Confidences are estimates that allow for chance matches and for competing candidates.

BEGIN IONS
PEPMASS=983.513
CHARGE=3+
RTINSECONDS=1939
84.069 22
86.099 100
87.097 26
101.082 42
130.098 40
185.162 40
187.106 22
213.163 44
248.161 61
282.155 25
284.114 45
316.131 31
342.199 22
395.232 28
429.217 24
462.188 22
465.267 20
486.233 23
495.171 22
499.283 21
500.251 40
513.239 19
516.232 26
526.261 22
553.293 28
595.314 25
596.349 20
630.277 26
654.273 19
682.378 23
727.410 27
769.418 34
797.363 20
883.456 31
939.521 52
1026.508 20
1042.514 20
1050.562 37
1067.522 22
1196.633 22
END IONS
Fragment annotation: [(86.099, "immonium L/I"), (185.162, "a2"), (187.106, "int SV"), (213.163, "b2"), (248.161, "y2"), (316.131, "int NNS"), (342.199, "b3"), (395.232, "y3"), (429.217, "int INNS"), (682.378, "y6"), (727.410, "b7"), (769.418, "y7"), (939.521, "y9"), (1042.514, "b10"), (1050.562, "y10-NH3")]
Peptide: VLEANSLEDAIAINNSVQQGLSSSLFTK 0.90
Mods: none; Formula: C127H210N34O46; Calculated monoisotopic mass: 2947.5138 Da; Share of listed intensity explained: 47%; Bond coverage: 9 of 27; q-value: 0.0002; From protein: aldehyde dehydrogenase (NAD(+)) (411140, A0A7M7R8K7); Residues: 423-450; Species: Apis mellifera; Order taken from the database: V1-L2, A4-L7, E8-A10, I11-Q19, G20-L21, S23-L25, T27-K28

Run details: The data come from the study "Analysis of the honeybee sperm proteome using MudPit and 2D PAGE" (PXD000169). Organism: Apis mellifera. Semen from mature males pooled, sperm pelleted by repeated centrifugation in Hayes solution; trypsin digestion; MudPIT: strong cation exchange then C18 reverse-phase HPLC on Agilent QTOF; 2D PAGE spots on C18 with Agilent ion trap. Cleavage enzyme: trypsin.